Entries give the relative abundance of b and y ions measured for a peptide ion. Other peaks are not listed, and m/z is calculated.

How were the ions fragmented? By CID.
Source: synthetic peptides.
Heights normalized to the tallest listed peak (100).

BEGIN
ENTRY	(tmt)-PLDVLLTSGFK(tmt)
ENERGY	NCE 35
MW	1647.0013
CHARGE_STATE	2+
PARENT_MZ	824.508
|| mass || Abund || label ||
|| 555.334 || 100 || b(3) ||
|| 1093.682 || 76 || y(8) ||
|| 768.445 || 50 || y(5) ||
|| 881.529 || 38 || y(6) ||
|| 767.486 || 36 || b(5) ||
|| 994.613 || 29 || y(7) ||
|| 880.570 || 28 || b(6) ||
|| 654.402 || 27 || b(4) ||
|| 667.398 || 26 || y(4) ||
|| 580.366 || 19 || y(3) ||
|| 1208.709 || 13 || y(9) ||
|| 981.618 || 12 || b(7) ||
|| 376.276 || 11 || y(1) ||
|| 440.307 || 9 || b(2) ||
|| 523.344 || 8 || y(2) ||
|| 1068.650 || 5 || b(8) ||
|| 1272.740 || 5 || b(10) ||
|| 1125.672 || 3 || b(9) ||
|| 1321.793 || 3 || y(10) ||
END

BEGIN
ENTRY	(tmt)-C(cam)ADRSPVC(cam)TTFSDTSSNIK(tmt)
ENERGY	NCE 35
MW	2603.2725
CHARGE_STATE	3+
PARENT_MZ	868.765
|| mass || Abund || label ||
|| 1015.519 || 100 || b(7) ||
|| 878.514 || 78 || y(6) ||
|| 576.265 || 74 || b(3) ||
|| 1058.467 || 59 || b(17) 2+ ||
|| 690.435 || 55 || y(4) ||
|| 376.276 || 52 || y(1) ||
|| 689.326 || 49 || b(10) 2+ ||
|| 762.860 || 49 || b(11) 2+ ||
|| 777.467 || 48 || y(5) ||
|| 1080.573 || 45 || y(8) ||
|| 1115.009 || 43 || b(18) 2+ ||
|| 806.376 || 41 || b(12) 2+ ||
|| 993.541 || 38 || y(7) ||
|| 914.414 || 29 || b(14) 2+ ||
|| 957.930 || 28 || b(15) 2+ ||
|| 603.403 || 27 || y(3) ||
|| 1227.642 || 27 || y(9) ||
|| 489.360 || 25 || y(2) ||
|| 819.398 || 21 || b(5) ||
|| 588.279 || 17 || b(8) 2+ ||
|| 1001.446 || 16 || b(16) 2+ ||
|| 732.366 || 13 || b(4) ||
|| 638.802 || 12 || b(9) 2+ ||
|| 390.201 || 9 || b(1) ||
|| 508.263 || 9 || b(7) 2+ ||
|| 366.687 || 7 || b(4) 2+ ||
|| 1072.528 || 7 || y(17) 2+ ||
|| 461.238 || 6 || b(2) ||
|| 715.372 || 6 || y(11) 2+ ||
|| 1108.047 || 6 || y(18) 2+ ||
|| 1328.690 || 6 || y(10) ||
|| 795.388 || 5 || y(12) 2+ ||
|| 844.922 || 5 || y(13) 2+ ||
|| 893.448 || 5 || y(14) 2+ ||
|| 936.964 || 5 || y(15) 2+ ||
|| 1377.645 || 5 || b(10) ||
|| 1429.737 || 5 || y(11) ||
|| 458.729 || 4 || b(6) 2+ ||
|| 916.451 || 4 || b(6) ||
|| 1276.598 || 4 || b(9) ||
|| 664.848 || 3 || y(10) 2+ ||
|| 1524.714 || 3 || b(11) ||
|| 1726.773 || 3 || b(13) ||
|| 1785.889 || 3 || y(14) ||
|| 389.237 || 2 || y(5) 2+ ||
|| 410.203 || 2 || b(5) 2+ ||
|| 439.761 || 2 || y(6) 2+ ||
|| 497.274 || 2 || y(7) 2+ ||
|| 540.790 || 2 || y(8) 2+ ||
|| 614.325 || 2 || y(9) 2+ ||
|| 1175.550 || 2 || b(8) ||
|| 1589.768 || 2 || y(12) ||
|| 1611.746 || 2 || b(12) ||
|| 1872.921 || 2 || y(15) ||
END

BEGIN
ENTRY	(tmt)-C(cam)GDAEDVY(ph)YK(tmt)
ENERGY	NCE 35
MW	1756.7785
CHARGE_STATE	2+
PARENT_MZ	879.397
|| mass || Abund || label ||
|| 562.249 || 100 || b(3) ||
|| 1196.544 || 71 || y(7) ||
|| 762.329 || 25 || b(5) ||
|| 376.276 || 22 || y(1) ||
|| 782.369 || 19 || y(3) ||
|| 563.257 || 15 || y(6) 2+ ||
|| 996.464 || 15 || y(5) ||
|| 1382.517 || 14 || b(9) ||
|| 539.339 || 13 || y(2) ||
|| 976.424 || 12 || b(7) ||
|| 633.286 || 11 || b(4) ||
|| 390.201 || 9 || b(1) ||
|| 1219.454 || 8 || b(8) ||
|| 1368.592 || 8 || y(9) ||
|| 447.222 || 5 || b(2) ||
|| 881.437 || 4 || y(4) ||
|| 1311.571 || 3 || y(8) ||
|| 1125.507 || 2 || y(6) ||
END

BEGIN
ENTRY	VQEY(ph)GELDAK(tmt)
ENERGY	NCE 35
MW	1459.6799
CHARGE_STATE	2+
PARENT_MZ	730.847
|| mass || Abund || label ||
|| 562.340 || 100 || y(3) ||
|| 447.313 || 90 || y(2) ||
|| 376.276 || 77 || y(1) ||
|| 675.424 || 72 || y(4) ||
|| 617.284 || 59 || y(8) 2+ ||
|| 861.488 || 52 || y(6) ||
|| 600.207 || 39 || b(4) ||
|| 1014.382 || 39 || b(8) ||
|| 899.355 || 36 || b(7) ||
|| 681.313 || 35 || y(9) 2+ ||
|| 1104.518 || 33 || y(7) ||
|| 786.271 || 29 || b(6) ||
|| 1085.419 || 26 || b(9) ||
|| 1233.560 || 18 || y(8) ||
|| 804.466 || 16 || y(5) ||
|| 657.228 || 14 || b(5) ||
|| 357.177 || 11 || b(3) ||
|| 228.134 || 7 || b(2) ||
|| 431.248 || 4 || y(6) 2+ ||
|| 402.737 || 3 || y(5) 2+ ||
|| 552.762 || 3 || y(7) 2+ ||
END

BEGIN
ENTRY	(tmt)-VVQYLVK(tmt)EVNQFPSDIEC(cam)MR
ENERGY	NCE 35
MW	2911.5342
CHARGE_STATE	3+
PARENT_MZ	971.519
|| mass || Abund || label ||
|| 953.564 || 100 || b(12) 2+ ||
|| 1007.428 || 88 || y(8) ||
|| 708.317 || 84 || y(5) ||
|| 880.030 || 78 || b(11) 2+ ||
|| 1103.120 || 76 || b(15) 2+ ||
|| 709.445 || 69 || b(8) 2+ ||
|| 931.581 || 55 || b(6) ||
|| 1292.659 || 47 || y(19) 2+ ||
|| 816.000 || 39 || b(10) 2+ ||
|| 1154.497 || 35 || y(9) ||
|| 758.979 || 33 || b(9) 2+ ||
|| 832.513 || 29 || b(5) ||
|| 1396.598 || 27 || y(11) ||
|| 644.923 || 25 || b(7) 2+ ||
|| 991.487 || 24 || y(14) 2+ ||
|| 1097.563 || 24 || y(16) 2+ ||
|| 556.366 || 22 || b(3) ||
|| 719.429 || 22 || b(4) ||
|| 1224.183 || 22 || b(17) 2+ ||
|| 1369.719 || 18 || b(19) 2+ ||
|| 329.239 || 14 || b(1) ||
|| 428.307 || 14 || b(2) ||
|| 466.190 || 14 || y(3) ||
|| 910.376 || 14 || y(7) ||
|| 1243.125 || 14 || y(18) 2+ ||
|| 823.344 || 12 || y(6) ||
|| 1179.095 || 12 || y(17) 2+ ||
|| 1282.555 || 12 || y(10) ||
|| 1495.667 || 12 || y(12) ||
|| 1624.709 || 12 || y(13) ||
|| 1041.021 || 10 || y(15) 2+ ||
|| 1159.662 || 10 || b(16) 2+ ||
|| 595.233 || 8 || y(4) ||
|| 1288.839 || 8 || b(7) ||
|| 748.337 || 6 || y(12) 2+ ||
|| 812.858 || 6 || y(13) 2+ ||
|| 1045.606 || 6 || b(14) 2+ ||
|| 1304.198 || 6 || b(18) 2+ ||
|| 1516.950 || 6 || b(9) ||
|| 504.218 || 4 || y(8) 2+ ||
|| 641.781 || 4 || y(10) 2+ ||
|| 1002.090 || 4 || b(13) 2+ ||
|| 1759.052 || 4 || b(11) ||
|| 412.175 || 2 || y(6) 2+ ||
|| 577.752 || 2 || y(9) 2+ ||
|| 698.803 || 2 || y(11) 2+ ||
|| 1417.882 || 2 || b(8) ||
|| 1630.993 || 2 || b(10) ||
END

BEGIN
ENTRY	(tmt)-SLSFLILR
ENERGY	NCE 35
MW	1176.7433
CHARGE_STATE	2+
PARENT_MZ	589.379
|| mass || Abund || label ||
|| 777.471 || 100 || b(5) ||
|| 890.555 || 83 || b(6) ||
|| 664.387 || 46 || b(4) ||
|| 1003.639 || 31 || b(7) ||
|| 748.472 || 25 || y(6) ||
|| 861.556 || 21 || y(7) ||
|| 175.119 || 16 || y(1) ||
|| 317.202 || 16 || b(1) ||
|| 517.318 || 14 || b(3) ||
|| 430.286 || 11 || b(2) ||
|| 661.440 || 11 || y(5) ||
|| 514.371 || 6 || y(4) ||
|| 288.203 || 5 || y(2) ||
|| 401.287 || 4 || y(3) ||
|| 431.281 || 3 || y(7) 2+ ||
END

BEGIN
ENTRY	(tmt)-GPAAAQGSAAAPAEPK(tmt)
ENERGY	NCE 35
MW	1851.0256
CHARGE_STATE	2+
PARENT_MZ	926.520
|| mass || Abund || label ||
|| 1082.579 || 100 || b(11) ||
|| 770.461 || 97 || y(5) ||
|| 473.328 || 96 || y(2) ||
|| 1379.712 || 59 || b(14) ||
|| 1011.542 || 53 || b(10) ||
|| 841.498 || 31 || y(6) ||
|| 725.414 || 22 || b(6) ||
|| 526.319 || 21 || b(4) ||
|| 940.505 || 20 || b(9) ||
|| 869.468 || 18 || b(8) ||
|| 1127.626 || 18 || y(10) ||
|| 597.356 || 17 || b(5) ||
|| 782.436 || 12 || b(7) ||
|| 983.572 || 12 || y(8) ||
|| 455.282 || 11 || b(3) ||
|| 1250.669 || 11 || b(13) ||
|| 1326.721 || 10 || y(12) ||
|| 376.276 || 9 || y(1) ||
|| 602.371 || 8 || y(3) ||
|| 1070.604 || 7 || y(9) ||
|| 783.428 || 6 || y(15) 2+ ||
|| 1255.684 || 6 || y(11) ||
|| 673.408 || 3 || y(4) ||
|| 1397.759 || 3 || y(13) ||
|| 1565.849 || 3 || y(15) ||
|| 287.192 || 2 || b(1) ||
|| 1179.632 || 2 || b(12) ||
|| 384.244 || 1 || b(2) ||
END

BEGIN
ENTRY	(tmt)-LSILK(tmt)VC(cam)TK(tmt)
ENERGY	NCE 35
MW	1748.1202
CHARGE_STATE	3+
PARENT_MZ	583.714
|| mass || Abund || label ||
|| 703.944 || 100 || y(8) 2+ ||
|| 637.354 || 57 || y(3) ||
|| 507.360 || 55 || b(5) 2+ ||
|| 603.886 || 26 || y(6) 2+ ||
|| 556.894 || 23 || b(6) 2+ ||
|| 736.422 || 23 || y(4) ||
|| 543.370 || 21 || b(3) ||
|| 547.344 || 19 || y(5) 2+ ||
|| 660.428 || 18 || y(7) 2+ ||
|| 343.254 || 16 || b(1) ||
|| 477.323 || 14 || y(2) ||
|| 656.454 || 13 || b(4) ||
|| 376.276 || 12 || y(1) ||
|| 430.286 || 9 || b(2) ||
|| 687.433 || 7 || b(8) 2+ ||
|| 188.642 || 3 || y(1) 2+ ||
|| 1093.680 || 2 || y(5) ||
|| 1112.781 || 2 || b(6) ||
|| 1013.712 || 1 || b(5) ||
|| 1206.764 || 1 || y(6) ||
END

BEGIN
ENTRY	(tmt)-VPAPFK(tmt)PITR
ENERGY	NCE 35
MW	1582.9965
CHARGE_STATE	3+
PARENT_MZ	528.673
|| mass || Abund || label ||
|| 628.390 || 100 || y(9) 2+ ||
|| 329.239 || 21 || b(1) ||
|| 549.857 || 14 || b(6) 2+ ||
|| 544.345 || 12 || y(7) 2+ ||
|| 705.450 || 9 || b(9) 2+ ||
|| 486.303 || 5 || y(4) ||
|| 497.328 || 4 || b(3) ||
|| 654.926 || 4 || b(8) 2+ ||
|| 175.119 || 3 || y(1) ||
|| 579.863 || 3 || y(8) 2+ ||
|| 422.284 || 1 || y(5) 2+ ||
|| 1087.682 || 1 || y(7) ||
|| 1098.708 || 1 || b(6) ||
END

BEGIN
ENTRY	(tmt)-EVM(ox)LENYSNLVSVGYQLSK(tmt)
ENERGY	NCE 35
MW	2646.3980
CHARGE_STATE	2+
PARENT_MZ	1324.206
|| mass || Abund || label ||
|| 1110.636 || 100 || y(8) ||
|| 924.535 || 93 || y(6) ||
|| 1209.704 || 33 || y(9) ||
|| 1537.777 || 31 || b(11) ||
|| 1023.604 || 24 || y(7) ||
|| 1523.863 || 24 || y(12) ||
|| 1438.708 || 20 || b(10) ||
|| 1800.969 || 16 || y(14) ||
|| 1436.831 || 13 || y(11) ||
|| 463.308 || 11 || y(2) ||
|| 576.392 || 11 || y(3) ||
|| 704.450 || 11 || y(4) ||
|| 1124.550 || 11 || b(7) ||
|| 1686.926 || 11 || y(13) ||
|| 458.281 || 9 || b(2) ||
|| 847.443 || 9 || b(5) ||
|| 867.514 || 9 || y(5) ||
|| 961.486 || 9 || b(6) ||
|| 1624.809 || 9 || b(12) ||
|| 1211.582 || 7 || b(8) ||
|| 1930.012 || 7 || y(15) ||
|| 605.317 || 4 || b(3) ||
|| 718.401 || 4 || b(4) ||
|| 1325.625 || 4 || b(9) ||
|| 1723.877 || 4 || b(13) ||
|| 1780.899 || 2 || b(14) ||
END